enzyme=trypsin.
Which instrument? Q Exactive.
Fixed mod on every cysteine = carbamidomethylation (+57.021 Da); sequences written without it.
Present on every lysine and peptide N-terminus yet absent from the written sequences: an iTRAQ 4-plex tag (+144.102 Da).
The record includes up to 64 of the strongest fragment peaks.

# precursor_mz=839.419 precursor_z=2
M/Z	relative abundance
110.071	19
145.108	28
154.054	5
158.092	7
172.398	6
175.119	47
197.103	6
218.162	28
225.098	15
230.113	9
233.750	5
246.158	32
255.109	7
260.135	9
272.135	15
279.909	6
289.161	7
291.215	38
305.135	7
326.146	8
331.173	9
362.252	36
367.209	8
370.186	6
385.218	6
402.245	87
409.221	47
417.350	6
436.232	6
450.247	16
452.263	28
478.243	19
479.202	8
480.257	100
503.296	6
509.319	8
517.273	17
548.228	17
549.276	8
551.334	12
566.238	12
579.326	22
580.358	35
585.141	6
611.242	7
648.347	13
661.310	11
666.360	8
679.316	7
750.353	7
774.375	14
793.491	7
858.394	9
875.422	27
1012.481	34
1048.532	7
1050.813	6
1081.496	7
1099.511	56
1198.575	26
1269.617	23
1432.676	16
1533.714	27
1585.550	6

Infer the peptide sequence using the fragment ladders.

Given a precursor m/z of 839.419 and a charge of 2+, the neutral mass equals 1676.823 Da.

Beginning at water plus a proton (19.018), read the y ions from the C-terminus:
y1 175.119: +156.101 = R
y2 289.161: +114.042 = N
y3 402.245: +113.084 = L/I
y4 517.273: +115.028 = D
y6 774.375: +257.102 = a gap that may be A + W, or C(+57.02) + P, or E + Q (this step gives no order)
y7 875.422: +101.047 = T
y8 1012.481: +137.059 = H
y9 1099.511: +87.030 = S
y10 1198.575: +99.064 = V
y11 1269.617: +71.042 = A
y12 1432.676: +163.059 = Y
MH+ - last y ion: 245.15 = T with the terminal +144.10

Start at 1.007 (a proton) and follow the b series from the N-terminus:
b1 246.158: +245.151 = T with the terminal +144.10
b2 409.221: +163.063 = Y
b3 480.257: +71.036 = A
b4 579.326: +99.069 = V
b5 666.360: +87.034 = S

That gives TYAVSHT[257.102 Da]DLNR; these steps do not settle the rest. L = Leu or Ile.

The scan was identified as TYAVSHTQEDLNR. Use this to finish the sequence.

Gap 257.102 -> QE (257.101)
Total: 1676.824 Da calculated, 1676.823 Da from the precursor.

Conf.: 0.99
Fragment ions:
m/z 110.071: imm. H
m/z 145.108: tag ion
m/z 158.092: y1-NH3
m/z 175.119: y1
m/z 197.103: int. SH-CO
m/z 218.162: a1
m/z 225.098: int. SH
m/z 230.113: int. TQ
m/z 246.158: b1
m/z 272.135: y2-NH3
m/z 289.161: y2
m/z 326.146: int. SHT
m/z 385.218: y3-NH3
m/z 402.245: y3
m/z 409.221: b2
m/z 452.263: a3
m/z 480.257: b3
m/z 517.273: y4
m/z 551.334: a4
m/z 579.326: b4
m/z 648.347: b5-H2O
m/z 666.360: b5
m/z 774.375: y6
m/z 858.394: y7-NH3
m/z 875.422: y7
m/z 1012.481: y8
m/z 1081.496: y9-H2O
m/z 1099.511: y9
m/z 1198.575: y10
m/z 1269.617: y11
m/z 1432.676: y12